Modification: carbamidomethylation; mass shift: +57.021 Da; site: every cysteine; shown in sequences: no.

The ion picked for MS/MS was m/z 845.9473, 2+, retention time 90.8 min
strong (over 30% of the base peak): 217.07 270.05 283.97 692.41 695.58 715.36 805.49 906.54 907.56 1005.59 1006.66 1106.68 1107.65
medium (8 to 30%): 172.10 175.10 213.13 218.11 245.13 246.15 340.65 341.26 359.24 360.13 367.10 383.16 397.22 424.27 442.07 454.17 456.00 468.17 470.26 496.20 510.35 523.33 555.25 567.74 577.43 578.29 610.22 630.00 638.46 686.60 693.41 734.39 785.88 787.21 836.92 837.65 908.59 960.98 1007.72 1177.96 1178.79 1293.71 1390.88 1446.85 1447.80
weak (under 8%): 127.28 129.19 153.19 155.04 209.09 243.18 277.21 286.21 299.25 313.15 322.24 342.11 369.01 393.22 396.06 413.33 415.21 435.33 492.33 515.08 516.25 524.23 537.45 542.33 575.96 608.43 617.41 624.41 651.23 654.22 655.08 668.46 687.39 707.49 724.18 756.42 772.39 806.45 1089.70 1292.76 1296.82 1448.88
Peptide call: MIGPDATVTLDFALAR (99%)
Modified residues: none
Chemical formula: C75H123N19O23S
Precursor mass error: +2.4 ppm
Share of listed intensity explained: 36%
Bonds covered: 12 of 15
Order not shown by the fragments: M1-I2, D5-A6, F12-A13
Fragment assignments: 175.10 y1, 217.07 a2, 245.13 b2, 246.15 y2, 341.26 y3-H2O, 359.24 y3, 413.33 y4-NH3, 496.20 b5-H2O, 577.43 y5, 668.46 b7-H2O, 692.41 y6, 693.41 y6 isotope, 695.58 y13++, 805.49 y7, 806.45 y7 isotope, 836.92 prec-H2O++, 906.54 y8, 1005.59 y9, 1089.70 y10-NH3, 1106.68 y10, 1292.76 y12, 1446.85 y14

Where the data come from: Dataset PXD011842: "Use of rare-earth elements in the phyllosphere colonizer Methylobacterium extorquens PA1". The origin of the sample is Methylorubrum extorquens PA1. The sample: strain: PA1; material: bacterial cells. Proteolytic enzyme: trypsin. Setup: Orbitrap Fusion, HCD. Fragment m/z values are accurate only to about 0.5.